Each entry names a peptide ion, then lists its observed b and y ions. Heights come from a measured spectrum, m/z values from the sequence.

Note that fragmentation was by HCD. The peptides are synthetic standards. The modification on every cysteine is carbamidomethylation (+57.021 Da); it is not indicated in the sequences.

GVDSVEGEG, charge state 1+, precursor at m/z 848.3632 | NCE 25
359.16 24 b4
391.15 23 y4
458.22 50 b5
490.21 14 y5
587.27 68 b6
644.29 21 b7
773.33 100 b8

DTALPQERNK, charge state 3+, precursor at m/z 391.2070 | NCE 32
147.11 7 y1
217.08 9 b2
288.12 2 b3
337.68 4 y5++
386.21 100 y6++
417.26 5 y3
442.75 10 y7++
478.27 2 y8++
513.25 2 b9++
546.30 14 y4
674.36 24 y5
771.41 41 y6

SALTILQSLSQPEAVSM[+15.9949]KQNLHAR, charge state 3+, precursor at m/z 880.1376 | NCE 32
159.08 30 b2
175.12 24 y1
246.16 16 y2
272.16 37 b3
373.21 67 b4
383.21 25 y3
486.29 25 b5
496.30 7 y4
550.79 6 y9++
599.38 9 b6
610.34 18 y5
635.84 12 y11++
738.40 19 y6
748.89 100 y13++
812.91 7 y14++
814.47 4 b8
856.43 46 y15++
866.50 15 y7
912.97 28 y16++
956.49 67 y17++
1013.53 7 y8
1020.52 49 y18++
1077.06 70 y19++
1100.56 42 y9
1133.60 15 y20++
1184.13 12 y21++
1199.63 13 y10
1270.67 16 y11
1399.71 7 y12
1496.76 64 y13
1711.85 7 y15